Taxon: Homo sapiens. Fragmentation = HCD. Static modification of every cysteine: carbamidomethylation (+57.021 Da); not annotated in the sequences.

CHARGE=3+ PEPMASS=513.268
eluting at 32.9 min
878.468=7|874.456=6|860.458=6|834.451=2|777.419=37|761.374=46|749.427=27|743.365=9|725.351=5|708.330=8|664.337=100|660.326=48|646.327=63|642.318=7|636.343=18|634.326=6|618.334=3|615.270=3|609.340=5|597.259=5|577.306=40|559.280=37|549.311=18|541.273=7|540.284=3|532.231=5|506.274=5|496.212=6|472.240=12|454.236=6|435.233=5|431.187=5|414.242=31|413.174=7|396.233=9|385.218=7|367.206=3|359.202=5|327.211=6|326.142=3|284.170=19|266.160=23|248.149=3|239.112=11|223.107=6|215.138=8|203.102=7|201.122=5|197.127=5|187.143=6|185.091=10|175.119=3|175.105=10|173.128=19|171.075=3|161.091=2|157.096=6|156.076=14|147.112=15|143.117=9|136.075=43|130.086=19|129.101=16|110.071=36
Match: RGLSYSLTTSSTHK - 99%
Molecular formula: C65H108N20O23; Theoretical neutral mass: 1536.7896 Da; Cleavages seen: 10 of 13
Assigned peaks: y1 (147.11), y2 (284.17), y3 (385.22), y5 (559.28), y6 (660.33), y7 (761.37), y8 (874.46), b3 (327.21), b4 (414.24), b5 (577.31), b6 (664.34), b7 (777.42), b8 (878.47), y1-18 (129.10), y1-17 (130.09), y2-18 (266.16), y3-18 (367.21), y4-18 (454.24), y5-18 (541.27), y6-18 (642.32), y7-18 (743.37), y9-18^2+ (472.24), b4-18 (396.23), b6-18 (646.33), b8-18 (860.46), a5 (549.31), a6 (636.34), a7 (749.43), LS-28 internal (173.13), TT-28 internal (175.11), TT-18 internal (185.09), LT-28 internal (187.14), LT-18 internal (197.13), LS internal (201.12), TT internal (203.10), LT internal (215.14), TH internal (239.11), STH internal (326.14), SSTH internal (413.17), imm. H (110.07), imm. Y (136.08)